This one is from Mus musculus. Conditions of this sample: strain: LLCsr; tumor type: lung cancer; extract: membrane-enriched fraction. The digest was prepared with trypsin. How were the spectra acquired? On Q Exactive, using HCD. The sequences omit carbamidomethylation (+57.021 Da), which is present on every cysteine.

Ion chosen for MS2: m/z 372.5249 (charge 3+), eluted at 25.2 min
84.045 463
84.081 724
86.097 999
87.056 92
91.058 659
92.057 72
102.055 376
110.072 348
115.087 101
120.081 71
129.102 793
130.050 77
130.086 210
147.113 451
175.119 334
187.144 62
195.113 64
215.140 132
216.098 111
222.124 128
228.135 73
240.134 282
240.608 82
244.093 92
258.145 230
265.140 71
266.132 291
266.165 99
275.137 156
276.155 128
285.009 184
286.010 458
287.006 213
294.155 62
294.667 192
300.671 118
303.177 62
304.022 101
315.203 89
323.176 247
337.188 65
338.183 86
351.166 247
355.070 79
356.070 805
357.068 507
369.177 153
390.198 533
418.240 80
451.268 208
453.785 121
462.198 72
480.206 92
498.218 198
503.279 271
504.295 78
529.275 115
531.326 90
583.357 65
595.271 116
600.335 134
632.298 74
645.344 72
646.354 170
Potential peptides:
1) EKEEPLNEK | 99%
Molecular formula: C47H78N12O19; Share of listed intensity explained: 45%; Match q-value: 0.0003; Source protein: Mitochondrial inner membrane m-AAA protease component AFG3L2 (Afg3l2, Q8JZQ2); Residues: 791-799; Measured neutral mass: 1114.553 Da; Residues the ladder does not order: E1-K2
Explained peaks: 147.113 = y1, 276.155 = y2, 390.198 = y3, 503.279 = y4, 600.335 = y5, 300.671 = y5²⁺, 258.145 = b2, 129.102 = y1-H2O, 130.086 = y1-NH3, 240.134 = b2-H2O, 369.177 = b3-H2O, 498.218 = b4-H2O, 595.271 = b5-H2O, 102.055 = a1, 84.045 = imm E-H2O, 84.081 = imm K-NH3, 86.097 = imm L/I, 87.056 = imm N